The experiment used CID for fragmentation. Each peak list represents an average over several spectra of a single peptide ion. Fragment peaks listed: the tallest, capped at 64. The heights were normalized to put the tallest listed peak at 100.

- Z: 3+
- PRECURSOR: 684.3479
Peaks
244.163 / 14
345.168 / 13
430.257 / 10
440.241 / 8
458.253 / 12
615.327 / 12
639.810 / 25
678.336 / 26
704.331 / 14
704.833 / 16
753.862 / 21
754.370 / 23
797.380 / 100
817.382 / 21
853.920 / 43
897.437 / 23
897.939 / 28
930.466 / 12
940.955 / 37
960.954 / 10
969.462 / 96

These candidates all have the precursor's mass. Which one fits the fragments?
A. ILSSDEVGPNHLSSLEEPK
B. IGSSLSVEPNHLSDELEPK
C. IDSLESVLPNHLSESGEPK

B = IGSSLSVEPNHLSDELEPK. Looking at matched b and y ions, we get 3 for A, 13 for B and 2 for C.

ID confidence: 99%
Ion assignments:
y2: 244.163
GSSL internal: 345.168
a5: 430.257
b5-H2O: 440.241
b5: 458.253
y5: 615.327
y11^2: 639.810
precursor-H2O^3: 678.336
y12^2: 704.331
y12^2 13C: 704.833
y13^2: 753.862
y13^2 13C: 754.370
y14^2: 797.380
y7: 817.382
y15^2: 853.920
y16^2: 897.437
y16^2 13C: 897.939
y8: 930.466
y17^2: 940.955
y18-NH3^2: 960.954
y18^2: 969.462